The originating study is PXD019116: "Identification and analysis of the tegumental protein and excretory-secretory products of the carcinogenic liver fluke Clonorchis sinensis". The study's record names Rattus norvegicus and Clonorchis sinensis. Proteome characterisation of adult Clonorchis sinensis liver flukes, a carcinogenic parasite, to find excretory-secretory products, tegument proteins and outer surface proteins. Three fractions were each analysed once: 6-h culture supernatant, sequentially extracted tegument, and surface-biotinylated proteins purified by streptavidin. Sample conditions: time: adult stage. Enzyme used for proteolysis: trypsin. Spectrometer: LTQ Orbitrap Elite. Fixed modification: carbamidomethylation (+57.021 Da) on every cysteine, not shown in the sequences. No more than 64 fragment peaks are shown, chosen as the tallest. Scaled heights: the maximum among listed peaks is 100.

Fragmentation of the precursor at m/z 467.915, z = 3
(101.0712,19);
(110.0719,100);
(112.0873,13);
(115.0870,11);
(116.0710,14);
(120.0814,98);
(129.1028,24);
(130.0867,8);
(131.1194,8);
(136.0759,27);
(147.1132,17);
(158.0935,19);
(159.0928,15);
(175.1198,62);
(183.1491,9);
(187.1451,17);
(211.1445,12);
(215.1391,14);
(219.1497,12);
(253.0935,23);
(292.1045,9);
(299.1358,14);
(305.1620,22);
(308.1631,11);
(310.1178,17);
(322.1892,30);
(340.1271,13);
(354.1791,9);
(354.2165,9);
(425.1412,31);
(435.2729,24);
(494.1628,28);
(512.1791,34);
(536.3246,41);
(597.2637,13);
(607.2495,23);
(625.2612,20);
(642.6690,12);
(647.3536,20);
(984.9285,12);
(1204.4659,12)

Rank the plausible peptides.
- GDHDSLLQTLFR (prob. 99%)

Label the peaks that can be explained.
immonium H at 110.0719, immonium F at 120.0814, y1 at 175.1198, y4 at 536.3246, b5 at 512.1791, b4 at 425.1412, y2 at 322.1892, b5-H2O at 494.1628, y3 at 435.2729, b6-H2O at 607.2495, internal DH at 253.0935, y2-NH3 at 305.1620, b6 at 625.2612, y5-NH3 at 647.3536, y1-NH3 at 158.0935, immonium Q at 101.0712, b3 at 310.1178, internal TL-CO at 187.1451, internal TL at 215.1391, immonium R-NH3 at 112.0873, internal HDS at 340.1271, a6 at 597.2637, b3-H2O at 292.1045

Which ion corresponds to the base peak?
The peak at m/z 110.0719 belongs to immonium H, i.e. the immonium ion of histidine.

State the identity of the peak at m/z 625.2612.
m/z 625.2612 is due to b6, that is, the first 6 residues (GDHDSL), charge 1+.